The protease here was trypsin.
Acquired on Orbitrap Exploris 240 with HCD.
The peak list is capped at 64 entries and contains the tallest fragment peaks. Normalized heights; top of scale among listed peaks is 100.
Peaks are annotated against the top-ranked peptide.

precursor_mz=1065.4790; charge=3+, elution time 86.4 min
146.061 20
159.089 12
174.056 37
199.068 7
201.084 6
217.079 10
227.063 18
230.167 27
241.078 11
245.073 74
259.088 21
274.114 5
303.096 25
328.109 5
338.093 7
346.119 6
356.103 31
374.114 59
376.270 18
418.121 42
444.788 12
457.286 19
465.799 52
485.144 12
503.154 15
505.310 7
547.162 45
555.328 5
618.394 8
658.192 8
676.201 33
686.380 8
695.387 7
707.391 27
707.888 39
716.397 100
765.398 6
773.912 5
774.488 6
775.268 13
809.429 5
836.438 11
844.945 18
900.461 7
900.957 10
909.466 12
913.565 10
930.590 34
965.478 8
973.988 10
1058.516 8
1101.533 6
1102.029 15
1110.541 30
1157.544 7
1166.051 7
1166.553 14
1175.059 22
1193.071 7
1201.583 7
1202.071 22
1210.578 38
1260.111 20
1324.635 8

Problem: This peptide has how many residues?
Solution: Residues: 25.

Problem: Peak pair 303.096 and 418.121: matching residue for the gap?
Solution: With a residue mass of 115.027, aspartate (D) matches the gap of 115.025.

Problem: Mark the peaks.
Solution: 376.270 is y1 | 505.310 is y2 | 618.394 is y3 | 774.488 is y4 | 930.590 is y5 | 465.799 is y5++ | 716.397 is y10++ | 773.912 is y11++ | 809.429 is y12++ | 844.945 is y13++ | 909.466 is y14++ | 973.988 is y15++ | 1110.541 is y17++ | 1175.059 is y18++ | 1210.578 is y19++ | 1260.111 is y20++ | 1324.635 is y21++ | 174.056 is b1 | 303.096 is b2 | 418.121 is b3 | 547.162 is b4 | 676.201 is b5 | 775.268 is b6 | 913.565 is y5-NH3 | 457.286 is y5-NH3++ | 707.391 is y10-H2O++ | 707.888 is y10-NH3++ | 765.398 is y11-NH3++ | 836.438 is y13-NH3++ | 900.461 is y14-H2O++ | 900.957 is y14-NH3++ | 965.478 is y15-NH3++ | 1058.516 is y16-NH3++ | 1101.533 is y17-H2O++ | 1102.029 is y17-NH3++ | 1166.051 is y18-H2O++ | 1166.553 is y18-NH3++ | 1201.583 is y19-H2O++ | 1202.071 is y19-NH3++ | 658.192 is b5-H2O | 146.061 is a1 | 199.068 is int ES-H2O | 201.084 is int AE | 217.079 is int ES | 227.063 is int ED-H2O | 241.078 is int EE-H2O | 245.073 is int ED | 259.088 is int EE | 274.114 is int SW | 356.103 is int EDE-H2O | 374.114 is int EDE | 503.154 is int EDEE | 555.328 is int RRLE | 159.089 is imm W | 230.167 is tag ion

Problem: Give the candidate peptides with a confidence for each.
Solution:
- (ac)-MEDEEVAESWEEAADSGEIDRRLEK(tmt) (99%)

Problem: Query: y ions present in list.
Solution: y1, y2, y3, y4, y5, y10, y11, y12, y13, y14, y15, y17, y18, y19, y20 and y21.

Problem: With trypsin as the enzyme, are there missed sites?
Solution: The missed-cleavage count is 2, with no cut after R21 and R22.

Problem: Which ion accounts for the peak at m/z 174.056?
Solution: It is b1 at m/z 174.056: the first residue (M), charge 1+.